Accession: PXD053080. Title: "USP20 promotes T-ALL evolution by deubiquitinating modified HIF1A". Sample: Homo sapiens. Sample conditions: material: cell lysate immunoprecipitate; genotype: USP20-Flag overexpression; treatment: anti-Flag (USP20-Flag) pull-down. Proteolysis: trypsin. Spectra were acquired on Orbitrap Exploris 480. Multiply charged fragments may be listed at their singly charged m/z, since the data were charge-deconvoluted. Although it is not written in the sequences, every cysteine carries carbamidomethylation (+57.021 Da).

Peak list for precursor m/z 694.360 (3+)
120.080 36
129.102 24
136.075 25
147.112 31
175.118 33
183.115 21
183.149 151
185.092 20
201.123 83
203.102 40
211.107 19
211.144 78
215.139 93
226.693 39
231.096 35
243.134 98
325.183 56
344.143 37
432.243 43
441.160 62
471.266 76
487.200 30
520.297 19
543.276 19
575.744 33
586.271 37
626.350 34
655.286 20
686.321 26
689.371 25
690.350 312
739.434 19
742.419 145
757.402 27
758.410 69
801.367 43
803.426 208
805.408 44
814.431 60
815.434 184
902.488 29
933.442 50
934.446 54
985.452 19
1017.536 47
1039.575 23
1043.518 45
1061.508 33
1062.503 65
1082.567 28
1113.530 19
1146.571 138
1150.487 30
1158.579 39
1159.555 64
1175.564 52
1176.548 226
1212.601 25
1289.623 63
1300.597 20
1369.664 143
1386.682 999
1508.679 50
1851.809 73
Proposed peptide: QTITNENPSGPSLGTIPQAR (prob. 0.65) / another sequence or form (prob. 0.35)
Neutral mass: 2080.058 Da
Peak assignments:
- y1, 175.118
- b3-H2O, 325.183
- y4, 471.266
- y10^2, 520.297
- y7, 742.419
- b7, 801.367
- b9, 985.452
- y10, 1039.575